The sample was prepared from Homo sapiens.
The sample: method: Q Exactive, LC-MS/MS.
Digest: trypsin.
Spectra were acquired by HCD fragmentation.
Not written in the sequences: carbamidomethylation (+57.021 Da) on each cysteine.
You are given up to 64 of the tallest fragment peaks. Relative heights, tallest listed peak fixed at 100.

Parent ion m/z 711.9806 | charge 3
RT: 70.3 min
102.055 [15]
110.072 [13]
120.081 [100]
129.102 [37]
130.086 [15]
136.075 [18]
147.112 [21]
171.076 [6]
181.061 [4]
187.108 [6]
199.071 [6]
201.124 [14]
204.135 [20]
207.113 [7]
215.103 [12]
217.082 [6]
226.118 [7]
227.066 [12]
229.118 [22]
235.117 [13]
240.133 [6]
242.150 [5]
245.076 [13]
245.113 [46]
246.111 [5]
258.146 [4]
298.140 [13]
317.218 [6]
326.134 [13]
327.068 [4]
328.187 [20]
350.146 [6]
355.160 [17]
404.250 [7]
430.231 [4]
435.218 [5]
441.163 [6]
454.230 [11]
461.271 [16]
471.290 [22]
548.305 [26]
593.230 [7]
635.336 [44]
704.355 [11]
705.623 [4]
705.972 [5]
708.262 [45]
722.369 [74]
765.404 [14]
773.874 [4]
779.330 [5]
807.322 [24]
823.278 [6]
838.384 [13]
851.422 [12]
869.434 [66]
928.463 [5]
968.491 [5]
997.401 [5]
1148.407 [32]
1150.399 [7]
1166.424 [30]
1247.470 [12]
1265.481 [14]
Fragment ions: 147.112 -> y1 | 204.135 -> y2 | 317.218 -> y3 | 404.250 -> y4 | 461.271 -> y5 | 548.305 -> y6 | 635.336 -> y7 | 722.369 -> y8 | 869.434 -> y9 | 435.218 -> y9++ | 968.491 -> y10 | 838.384 -> y17++ | 245.076 -> b2 | 1166.424 -> b11 | 1265.481 -> b12 | 129.102 -> y1-H2O | 130.086 -> y1-NH3 | 187.108 -> y2-NH3 | 704.355 -> y8-H2O | 851.422 -> y9-H2O | 227.066 -> b2-H2O | 326.134 -> b3-H2O | 441.163 -> b4-H2O | 1148.407 -> b11-H2O | 1247.470 -> b12-H2O | 102.055 -> a1 | 217.082 -> a2 | 705.972 -> p-H2O+++ | 201.124 -> internal SL | 215.103 -> internal DV | 235.117 -> internal PH | 240.133 -> internal GSL-H2O | 258.146 -> internal GSL | 350.146 -> internal DPH | 593.230 -> internal PHN(+0.98)GAD | 110.072 -> imm. H | 120.081 -> imm. F
Peptide candidates:
1) EDVDPHN(+0.98)GADDVFSSSGSLGK: 99%
Intensity explained: 68%; Cleavages seen: 12 of 20; Protein: MRG/MORF4L-binding protein (MRGBP, Q9NV56); Taxon: Homo sapiens; Measured neutral mass: 2132.920 Da